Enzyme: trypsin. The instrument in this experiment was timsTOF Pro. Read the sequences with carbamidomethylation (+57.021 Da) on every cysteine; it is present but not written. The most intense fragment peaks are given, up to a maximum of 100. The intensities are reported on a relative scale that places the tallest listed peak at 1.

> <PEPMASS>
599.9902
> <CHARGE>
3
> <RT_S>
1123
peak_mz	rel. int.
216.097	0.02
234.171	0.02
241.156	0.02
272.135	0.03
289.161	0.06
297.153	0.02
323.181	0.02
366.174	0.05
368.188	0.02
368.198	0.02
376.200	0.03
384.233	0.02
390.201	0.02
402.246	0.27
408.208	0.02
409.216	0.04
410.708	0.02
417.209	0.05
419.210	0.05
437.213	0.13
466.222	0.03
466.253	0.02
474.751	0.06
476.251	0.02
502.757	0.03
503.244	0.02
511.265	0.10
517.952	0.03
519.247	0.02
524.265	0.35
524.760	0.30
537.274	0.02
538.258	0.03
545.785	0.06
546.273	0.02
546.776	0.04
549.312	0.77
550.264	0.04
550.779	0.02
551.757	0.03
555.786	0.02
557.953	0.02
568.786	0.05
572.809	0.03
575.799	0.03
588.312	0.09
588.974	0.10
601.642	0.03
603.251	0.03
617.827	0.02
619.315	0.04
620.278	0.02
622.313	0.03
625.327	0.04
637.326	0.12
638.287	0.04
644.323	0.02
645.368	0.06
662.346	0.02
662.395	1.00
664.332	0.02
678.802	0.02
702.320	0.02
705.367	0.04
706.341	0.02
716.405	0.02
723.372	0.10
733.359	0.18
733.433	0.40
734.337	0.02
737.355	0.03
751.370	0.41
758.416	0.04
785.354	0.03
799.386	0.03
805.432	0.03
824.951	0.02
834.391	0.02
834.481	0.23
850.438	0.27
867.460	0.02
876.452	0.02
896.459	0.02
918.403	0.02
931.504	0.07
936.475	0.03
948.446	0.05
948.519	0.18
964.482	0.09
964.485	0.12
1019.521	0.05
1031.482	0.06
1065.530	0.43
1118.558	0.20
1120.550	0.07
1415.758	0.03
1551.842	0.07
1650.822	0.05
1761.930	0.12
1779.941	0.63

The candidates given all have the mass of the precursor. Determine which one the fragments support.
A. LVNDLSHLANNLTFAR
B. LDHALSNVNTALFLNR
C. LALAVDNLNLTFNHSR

B. b and y ion matches: 1 for A, 16 for B and 0 for C.

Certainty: 99%
What each peak is: 216.10 [internal NT]; 272.14 [y2-NH3]; 289.16 [y2]; 366.17 [b3]; 384.23 [y3-H2O]; 402.25 [y3]; 409.22 [a4]; 417.21 [b8-NH3^2+]; 437.21 [b4]; 466.25 [y8-NH3^2+]; 524.27 [b10-H2O^2+]; 524.76 [b10-NH3^2+]; 549.31 [y4]; 568.79 [b11^2+]; 572.81 [y10-NH3^2+]; 619.32 [b6-H2O]; 625.33 [b12^2+]; 637.33 [b6]; 645.37 [y5-NH3]; 662.40 [y5]; 716.41 [y6-NH3]; 723.37 [a7]; 733.36 [b7-H2O]; 733.43 [y6]; 734.34 [b7-NH3]; 751.37 [b7]; 834.48 [y7]; 850.44 [b8]; 931.50 [y8-NH3]; 948.52 [y8]; 964.49 [b9]; 1065.53 [b10]; 1118.56 [b11-H2O]; 1415.76 [y13-NH3]; 1551.84 [y14-H2O]